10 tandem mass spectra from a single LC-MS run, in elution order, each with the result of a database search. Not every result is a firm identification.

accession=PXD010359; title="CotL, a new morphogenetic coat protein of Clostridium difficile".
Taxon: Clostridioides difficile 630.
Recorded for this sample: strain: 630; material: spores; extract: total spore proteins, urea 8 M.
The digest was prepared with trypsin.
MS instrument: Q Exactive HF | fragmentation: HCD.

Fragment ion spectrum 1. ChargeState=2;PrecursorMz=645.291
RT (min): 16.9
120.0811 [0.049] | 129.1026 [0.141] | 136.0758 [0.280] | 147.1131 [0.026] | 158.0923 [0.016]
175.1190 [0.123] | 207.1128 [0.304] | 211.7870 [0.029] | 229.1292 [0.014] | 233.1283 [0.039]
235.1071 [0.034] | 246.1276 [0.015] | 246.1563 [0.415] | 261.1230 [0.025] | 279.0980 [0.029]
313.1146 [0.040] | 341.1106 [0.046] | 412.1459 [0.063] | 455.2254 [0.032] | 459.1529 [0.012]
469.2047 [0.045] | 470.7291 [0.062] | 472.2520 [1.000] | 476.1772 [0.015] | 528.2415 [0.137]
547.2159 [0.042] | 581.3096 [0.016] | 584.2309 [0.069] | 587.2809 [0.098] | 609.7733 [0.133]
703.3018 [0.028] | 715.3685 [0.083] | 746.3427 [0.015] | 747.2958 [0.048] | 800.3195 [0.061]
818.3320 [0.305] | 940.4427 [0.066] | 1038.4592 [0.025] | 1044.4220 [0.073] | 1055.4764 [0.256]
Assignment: AYDN(-nh3)GAKDPEAR
Certainty: 70%
Labelled peaks: {"175.1190": "y1", "246.1563": "y2", "472.2520": "y4", "587.2809": "y5", "715.3685": "y6", "940.4427": "y9", "470.7291": "y9 2+", "1055.4764": "y10", "528.2415": "y10 2+", "609.7733": "y11 2+", "235.1071": "b2", "703.3018": "b7", "818.3320": "b8", "1044.4220": "b10", "158.0923": "y1-NH3", "229.1292": "y2-NH3", "455.2254": "y4-NH3", "1038.4592": "y10-NH3", "800.3195": "b8-H2O", "207.1128": "a2", "279.0980": "internal YD", "341.1106": "internal DN(-nh3)GA", "136.0758": "immonium Y"}

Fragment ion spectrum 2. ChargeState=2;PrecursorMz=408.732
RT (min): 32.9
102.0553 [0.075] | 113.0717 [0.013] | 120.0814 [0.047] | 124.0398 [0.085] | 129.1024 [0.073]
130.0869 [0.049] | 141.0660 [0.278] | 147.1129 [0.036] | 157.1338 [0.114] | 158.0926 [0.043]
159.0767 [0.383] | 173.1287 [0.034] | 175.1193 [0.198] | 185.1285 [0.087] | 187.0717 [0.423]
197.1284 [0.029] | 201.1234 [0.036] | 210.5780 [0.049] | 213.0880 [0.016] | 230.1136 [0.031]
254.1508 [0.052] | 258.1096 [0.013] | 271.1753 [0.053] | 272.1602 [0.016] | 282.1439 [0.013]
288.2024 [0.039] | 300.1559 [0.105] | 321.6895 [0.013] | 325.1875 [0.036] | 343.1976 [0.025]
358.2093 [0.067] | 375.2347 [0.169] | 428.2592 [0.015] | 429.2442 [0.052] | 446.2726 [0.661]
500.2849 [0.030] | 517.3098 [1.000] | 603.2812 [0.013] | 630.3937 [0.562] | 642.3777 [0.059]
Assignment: GELAASLR
Certainty: 99%
Labelled peaks: {"175.1193": "y1", "288.2024": "y2", "375.2347": "y3", "446.2726": "y4", "517.3098": "y5", "630.3937": "y6", "187.0717": "b2", "300.1559": "b3", "158.0926": "y1-NH3", "271.1753": "y2-NH3", "358.2093": "y3-NH3", "428.2592": "y4-H2O", "429.2442": "y4-NH3", "500.2849": "y5-NH3", "282.1439": "b3-H2O", "159.0767": "a2", "272.1602": "a3", "157.1338": "internal LA-CO", "173.1287": "internal SL-CO", "185.1285": "internal LA", "201.1234": "internal SL", "230.1136": "internal AAS", "343.1976": "internal LAAS", "102.0553": "immonium E"}

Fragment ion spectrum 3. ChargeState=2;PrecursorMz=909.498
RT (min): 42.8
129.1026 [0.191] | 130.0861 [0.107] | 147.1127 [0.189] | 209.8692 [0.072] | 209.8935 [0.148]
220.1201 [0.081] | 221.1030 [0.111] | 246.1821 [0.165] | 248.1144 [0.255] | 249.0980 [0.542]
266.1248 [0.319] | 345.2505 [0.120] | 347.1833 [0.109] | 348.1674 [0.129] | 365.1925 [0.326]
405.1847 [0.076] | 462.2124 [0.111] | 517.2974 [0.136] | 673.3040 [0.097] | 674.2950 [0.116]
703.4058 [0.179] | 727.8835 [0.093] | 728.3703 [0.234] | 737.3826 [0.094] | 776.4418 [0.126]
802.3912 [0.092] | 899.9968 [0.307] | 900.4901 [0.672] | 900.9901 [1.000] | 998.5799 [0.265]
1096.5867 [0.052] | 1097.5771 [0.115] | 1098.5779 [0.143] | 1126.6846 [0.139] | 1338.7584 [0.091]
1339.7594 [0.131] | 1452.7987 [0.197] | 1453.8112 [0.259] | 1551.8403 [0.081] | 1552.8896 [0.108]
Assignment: QHVGGPDKPVVSVGDVVK picked at isotope +1
Certainty: 99%
Labelled peaks: {"147.1127": "y1", "246.1821": "y2", "345.2505": "y3", "517.2974": "y5", "703.4058": "y7", "998.5799": "y10", "1126.6846": "y11", "1338.7584": "y13", "1452.7987": "y15", "776.4418": "y16 2+", "266.1248": "b2", "365.1925": "b3", "129.1026": "y1-H2O", "130.0861": "y1-NH3", "248.1144": "b2-H2O", "249.0980": "b2-NH3", "347.1833": "b3-H2O", "348.1674": "b3-NH3", "405.1847": "b4-NH3", "462.2124": "b5-NH3", "673.3040": "b7-H2O", "674.2950": "b7-NH3", "802.3912": "b8-NH3", "1096.5867": "b11-H2O", "1097.5771": "b11-NH3", "727.8835": "b15-H2O 2+", "728.3703": "b15-NH3 2+", "899.9968": "precursor-H2O 2+", "900.4901": "precursor-NH3 2+", "900.9901": "precursor-NH3 2+ isotope", "1098.5779": "b11-NH3 isotope", "1339.7594": "y13 isotope", "1453.8112": "y15 isotope"}

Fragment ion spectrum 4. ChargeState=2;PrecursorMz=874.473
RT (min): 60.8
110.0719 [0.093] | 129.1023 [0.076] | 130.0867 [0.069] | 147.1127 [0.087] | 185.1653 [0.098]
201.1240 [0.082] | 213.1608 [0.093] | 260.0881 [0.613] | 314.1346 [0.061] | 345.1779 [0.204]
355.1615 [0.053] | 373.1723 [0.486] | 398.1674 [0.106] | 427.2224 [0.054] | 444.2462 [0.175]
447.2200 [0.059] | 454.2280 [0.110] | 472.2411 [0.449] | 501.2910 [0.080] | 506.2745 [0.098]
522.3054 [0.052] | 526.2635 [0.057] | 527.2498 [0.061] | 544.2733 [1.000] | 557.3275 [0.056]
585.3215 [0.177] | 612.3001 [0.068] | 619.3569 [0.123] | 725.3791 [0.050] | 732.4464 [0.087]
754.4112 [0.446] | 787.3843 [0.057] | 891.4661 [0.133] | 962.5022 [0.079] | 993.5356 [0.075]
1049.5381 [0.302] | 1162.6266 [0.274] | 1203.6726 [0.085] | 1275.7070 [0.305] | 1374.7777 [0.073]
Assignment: SGDLVIISAHPIPGNEK picked at isotope +1
Certainty: 99%
Labelled peaks: {"147.1127": "y1", "447.2200": "y4", "544.2733": "y5", "754.4112": "y7", "891.4661": "y8", "962.5022": "y9", "1049.5381": "y10", "1162.6266": "y11", "1275.7070": "y12", "1374.7777": "y13", "260.0881": "b3", "373.1723": "b4", "472.2411": "b5", "585.3215": "b6", "993.5356": "b10", "1203.6726": "b12", "129.1023": "y1-H2O", "130.0867": "y1-NH3", "526.2635": "y5-H2O", "527.2498": "y5-NH3", "355.1615": "b4-H2O", "454.2280": "b5-H2O", "345.1779": "a4", "444.2462": "a5", "557.3275": "a6", "185.1653": "internal LV-CO", "201.1240": "internal IS", "213.1608": "internal LV", "398.1674": "internal PGNE", "110.0719": "immonium H"}

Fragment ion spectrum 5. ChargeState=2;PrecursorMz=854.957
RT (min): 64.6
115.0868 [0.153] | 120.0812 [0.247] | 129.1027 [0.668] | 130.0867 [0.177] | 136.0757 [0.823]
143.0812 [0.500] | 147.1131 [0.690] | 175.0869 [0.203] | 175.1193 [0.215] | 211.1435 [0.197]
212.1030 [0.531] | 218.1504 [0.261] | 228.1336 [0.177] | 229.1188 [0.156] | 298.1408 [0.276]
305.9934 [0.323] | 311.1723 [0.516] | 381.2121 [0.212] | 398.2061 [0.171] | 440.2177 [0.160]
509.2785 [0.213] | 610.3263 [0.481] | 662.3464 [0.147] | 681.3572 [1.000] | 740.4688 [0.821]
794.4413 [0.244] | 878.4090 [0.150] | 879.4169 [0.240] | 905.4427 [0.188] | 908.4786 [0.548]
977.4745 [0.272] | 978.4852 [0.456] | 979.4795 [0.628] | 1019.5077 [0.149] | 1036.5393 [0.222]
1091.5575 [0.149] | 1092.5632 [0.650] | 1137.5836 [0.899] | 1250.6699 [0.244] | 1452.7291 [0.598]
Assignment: AAIN(deam)SLTQNIATQYAK picked at isotope +1
Certainty: 80%
Other candidates: AAINSLTQNIATQYAK picked at isotope +2 (confidence 10%)
Labelled peaks (best match): {"147.1131": "y1", "218.1504": "y2", "381.2121": "y3", "509.2785": "y4", "610.3263": "y5", "681.3572": "y6", "794.4413": "y7", "908.4786": "y8", "1036.5393": "y9", "1137.5836": "y10", "1250.6699": "y11", "1452.7291": "y13", "143.0812": "b2", "129.1027": "y1-H2O", "130.0867": "y1-NH3", "1019.5077": "y9-NH3", "440.2177": "b5-H2O", "115.0868": "a2", "228.1336": "internal NI", "229.1188": "internal IN(deam)", "136.0757": "immonium Y"}

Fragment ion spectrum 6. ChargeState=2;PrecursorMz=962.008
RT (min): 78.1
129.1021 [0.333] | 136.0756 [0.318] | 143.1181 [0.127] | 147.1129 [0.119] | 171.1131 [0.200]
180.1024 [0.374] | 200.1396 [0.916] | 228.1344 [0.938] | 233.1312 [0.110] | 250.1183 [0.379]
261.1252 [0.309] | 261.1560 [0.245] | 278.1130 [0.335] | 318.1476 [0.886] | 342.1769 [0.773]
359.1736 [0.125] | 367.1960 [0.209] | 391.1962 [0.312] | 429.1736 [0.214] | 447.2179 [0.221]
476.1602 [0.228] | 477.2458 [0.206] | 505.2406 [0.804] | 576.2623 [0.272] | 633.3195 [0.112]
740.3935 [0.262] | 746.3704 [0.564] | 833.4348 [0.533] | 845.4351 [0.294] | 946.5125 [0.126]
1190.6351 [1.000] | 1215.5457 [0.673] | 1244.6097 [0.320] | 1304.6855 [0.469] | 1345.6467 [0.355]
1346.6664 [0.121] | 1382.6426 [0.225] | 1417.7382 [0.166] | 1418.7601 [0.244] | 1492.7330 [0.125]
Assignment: NINYINPFISLNDKEK picked at isotope +1
Certainty: 99%
Labelled peaks: {"147.1129": "y1", "633.3195": "y5", "833.4348": "y7", "946.5125": "y8", "1190.6351": "y10", "1304.6855": "y11", "228.1344": "b2", "342.1769": "b3", "505.2406": "b4", "129.1021": "y1-H2O", "200.1396": "a2", "477.2458": "a4", "250.1183": "internal NY-CO", "278.1130": "internal NY", "359.1736": "internal NPF", "391.1962": "internal INY", "136.0756": "immonium Y"}

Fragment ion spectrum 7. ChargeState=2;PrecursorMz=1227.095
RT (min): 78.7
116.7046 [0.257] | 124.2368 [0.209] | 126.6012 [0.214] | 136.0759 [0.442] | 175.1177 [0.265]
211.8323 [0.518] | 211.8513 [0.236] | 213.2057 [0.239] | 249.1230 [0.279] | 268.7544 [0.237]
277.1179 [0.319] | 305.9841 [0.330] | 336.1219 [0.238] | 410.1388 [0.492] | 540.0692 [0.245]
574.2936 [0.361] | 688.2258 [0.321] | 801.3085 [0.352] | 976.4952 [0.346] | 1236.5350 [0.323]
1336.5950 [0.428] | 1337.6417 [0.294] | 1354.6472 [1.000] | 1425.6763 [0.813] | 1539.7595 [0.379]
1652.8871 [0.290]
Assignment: MYDYDILLANTYSDKEQELK picked at isotope +1
Certainty: 90%
Labelled peaks: {"976.4952": "y8", "1354.6472": "y11", "1425.6763": "y12", "410.1388": "b3", "688.2258": "b5", "801.3085": "b6", "1337.6417": "y11-NH3", "136.0759": "immonium Y"}

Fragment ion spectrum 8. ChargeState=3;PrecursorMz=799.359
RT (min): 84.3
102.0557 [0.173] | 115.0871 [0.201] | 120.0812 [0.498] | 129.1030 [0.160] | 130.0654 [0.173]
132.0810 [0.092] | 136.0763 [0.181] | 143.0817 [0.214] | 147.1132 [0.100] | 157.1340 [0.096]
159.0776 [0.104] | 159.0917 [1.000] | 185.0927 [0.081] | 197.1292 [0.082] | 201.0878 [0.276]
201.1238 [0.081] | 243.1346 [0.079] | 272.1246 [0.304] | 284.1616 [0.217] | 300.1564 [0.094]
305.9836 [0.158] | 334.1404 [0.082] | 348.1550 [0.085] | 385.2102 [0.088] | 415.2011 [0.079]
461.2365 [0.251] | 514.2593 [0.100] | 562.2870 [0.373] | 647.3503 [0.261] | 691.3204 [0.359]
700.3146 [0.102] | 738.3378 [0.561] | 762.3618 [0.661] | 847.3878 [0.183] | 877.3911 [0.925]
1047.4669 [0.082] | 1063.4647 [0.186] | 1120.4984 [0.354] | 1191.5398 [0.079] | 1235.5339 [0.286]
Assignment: AAELEGEFAELDGWDAETNAEK picked at isotope +1
Certainty: 99%
Labelled peaks: {"147.1132": "y1", "461.2365": "y4", "562.2870": "y5", "691.3204": "y6", "762.3618": "y7", "877.3911": "y8", "1063.4647": "y9", "1120.4984": "y10", "1235.5339": "y11", "143.0817": "b2", "272.1246": "b3", "385.2102": "b4", "514.2593": "b5", "700.3146": "b7", "847.3878": "b8", "1047.4669": "b10", "129.1030": "y1-H2O", "115.0871": "a2", "201.0878": "internal AE", "243.1346": "internal EL", "300.1564": "internal LEG", "334.1404": "internal GEF", "348.1550": "internal EFA", "102.0557": "immonium E", "120.0812": "immonium F", "159.0917": "immonium W"}

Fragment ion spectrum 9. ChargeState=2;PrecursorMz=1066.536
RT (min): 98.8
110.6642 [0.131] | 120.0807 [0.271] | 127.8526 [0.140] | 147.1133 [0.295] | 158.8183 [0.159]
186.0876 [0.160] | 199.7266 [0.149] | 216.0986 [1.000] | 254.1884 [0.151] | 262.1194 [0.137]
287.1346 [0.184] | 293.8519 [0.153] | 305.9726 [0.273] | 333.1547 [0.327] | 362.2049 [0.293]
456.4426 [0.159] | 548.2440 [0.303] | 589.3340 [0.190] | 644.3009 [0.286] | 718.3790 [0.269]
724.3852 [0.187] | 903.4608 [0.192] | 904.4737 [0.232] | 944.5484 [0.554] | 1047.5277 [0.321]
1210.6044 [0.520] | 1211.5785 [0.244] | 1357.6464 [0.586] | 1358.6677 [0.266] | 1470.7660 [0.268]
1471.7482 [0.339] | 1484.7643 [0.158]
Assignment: SQANFILFYSEIENLSQK picked at isotope +1
Certainty: 95%
Labelled peaks: {"147.1133": "y1", "362.2049": "y3", "589.3340": "y5", "718.3790": "y6", "1047.5277": "y9", "1210.6044": "y10", "1357.6464": "y11", "1470.7660": "y12", "216.0986": "b2", "287.1346": "b3", "548.2440": "b5", "644.3009": "b6-NH3", "903.4608": "b8-H2O", "904.4737": "b8-NH3", "186.0876": "internal AN", "262.1194": "internal NF", "333.1547": "internal ANF", "120.0807": "immonium F"}

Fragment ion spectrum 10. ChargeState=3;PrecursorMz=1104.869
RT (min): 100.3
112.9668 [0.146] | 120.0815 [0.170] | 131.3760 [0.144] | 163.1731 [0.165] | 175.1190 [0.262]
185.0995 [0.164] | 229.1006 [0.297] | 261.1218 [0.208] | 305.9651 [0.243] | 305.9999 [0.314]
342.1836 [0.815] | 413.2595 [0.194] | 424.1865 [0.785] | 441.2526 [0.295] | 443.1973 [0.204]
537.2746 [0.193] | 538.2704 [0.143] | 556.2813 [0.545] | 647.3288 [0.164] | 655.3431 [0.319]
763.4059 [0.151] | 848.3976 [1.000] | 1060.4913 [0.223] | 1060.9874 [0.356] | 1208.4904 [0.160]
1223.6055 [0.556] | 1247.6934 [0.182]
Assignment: DVPMIVPYYIPGQEEENLDFLSNC(cam)GAALR picked at isotope +2
Certainty: 85%
Labelled peaks: {"175.1190": "y1", "647.3288": "y6", "848.3976": "y8", "1060.4913": "y19 2+", "443.1973": "b4", "556.2813": "b5", "655.3431": "b6", "538.2704": "b5-H2O", "229.1006": "internal PM", "261.1218": "internal PY", "342.1836": "internal PMI", "424.1865": "internal PYY", "441.2526": "internal VPMI", "537.2746": "internal PYYI", "120.0815": "immonium F", "1060.9874": "y19 2+ isotope"}